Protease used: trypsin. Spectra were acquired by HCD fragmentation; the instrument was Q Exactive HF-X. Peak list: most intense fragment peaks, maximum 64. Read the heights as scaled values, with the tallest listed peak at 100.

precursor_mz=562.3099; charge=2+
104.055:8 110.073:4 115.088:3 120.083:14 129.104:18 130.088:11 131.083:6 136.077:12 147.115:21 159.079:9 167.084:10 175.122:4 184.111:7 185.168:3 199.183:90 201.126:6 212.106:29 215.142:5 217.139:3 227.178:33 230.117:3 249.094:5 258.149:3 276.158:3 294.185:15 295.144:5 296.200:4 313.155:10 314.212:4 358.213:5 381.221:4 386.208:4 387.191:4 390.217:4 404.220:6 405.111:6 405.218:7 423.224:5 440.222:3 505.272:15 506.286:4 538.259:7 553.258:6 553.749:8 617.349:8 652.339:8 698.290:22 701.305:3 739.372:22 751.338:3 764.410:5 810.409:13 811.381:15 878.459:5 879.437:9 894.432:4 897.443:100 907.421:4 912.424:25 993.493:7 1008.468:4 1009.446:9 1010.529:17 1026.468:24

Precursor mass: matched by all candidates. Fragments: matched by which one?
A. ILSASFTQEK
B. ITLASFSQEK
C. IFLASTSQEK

A (ILSASFTQEK). Matched b and y ions by option: 11 for A, 5 for B and 4 for C.

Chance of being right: 99%
Marked peaks: {"immonium F": 120.083, "y1-H2O": 129.104, "y1-NH3": 130.088, "int(SA-CO)": 131.083, "y1": 147.115, "int(SA)": 159.079, "a2": 199.183, "int(LS)": 201.126, "int(TQ-H2O)": 212.106, "b2": 227.178, "int(TQ)": 230.117, "y2-H2O": 258.149, "y2": 276.158, "b3-H2O": 296.200, "b3": 314.212, "y3-H2O": 386.208, "y3-NH3": 387.191, "y3": 404.220, "y8-H2O++": 440.222, "y4": 505.272, "y5": 652.339, "y6": 739.372, "y7": 810.409, "y8-H2O": 879.437, "y8": 897.443, "y9-NH3": 993.493, "y9": 1010.529}
Probably mixed in: MDNFNINTR/2 at m/z 562.77, with y1 175.122, y3 390.217, y5 617.349, y6 764.410, y7 878.459